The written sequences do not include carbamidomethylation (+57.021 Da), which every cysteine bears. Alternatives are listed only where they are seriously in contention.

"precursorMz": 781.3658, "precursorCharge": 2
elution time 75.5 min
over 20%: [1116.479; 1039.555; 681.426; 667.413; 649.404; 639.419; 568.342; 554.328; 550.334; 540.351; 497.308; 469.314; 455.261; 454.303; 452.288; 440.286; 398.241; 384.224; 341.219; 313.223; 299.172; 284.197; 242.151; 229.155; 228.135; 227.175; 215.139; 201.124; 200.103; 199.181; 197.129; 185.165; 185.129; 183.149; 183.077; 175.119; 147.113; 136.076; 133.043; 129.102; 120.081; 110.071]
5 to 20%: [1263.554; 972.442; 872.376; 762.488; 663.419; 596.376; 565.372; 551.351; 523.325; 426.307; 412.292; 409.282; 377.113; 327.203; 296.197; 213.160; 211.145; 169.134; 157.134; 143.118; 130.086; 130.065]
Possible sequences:
- AQVFSNIMDMMFK (good)
Modified residues: none; Molecular formula: C69H108N16O19S3; Matched intensity: 21%; Backbone bonds with an ion: 4 of 12; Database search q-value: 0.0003; Precursor neutral mass: 1560.717 Da
Explained peaks: imm. F = 120.081 | y1-H2O = 129.102 | y1-NH3 = 130.086 | y1 = 147.113 | b2-NH3 = 183.077 | b2 = 200.103 | b3 = 299.172 | y9 = 1116.479 | y10 = 1263.554

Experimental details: Digestion of the proteins employed trypsin. Instrument: Orbitrap Exploris 480 (fragmentation by HCD).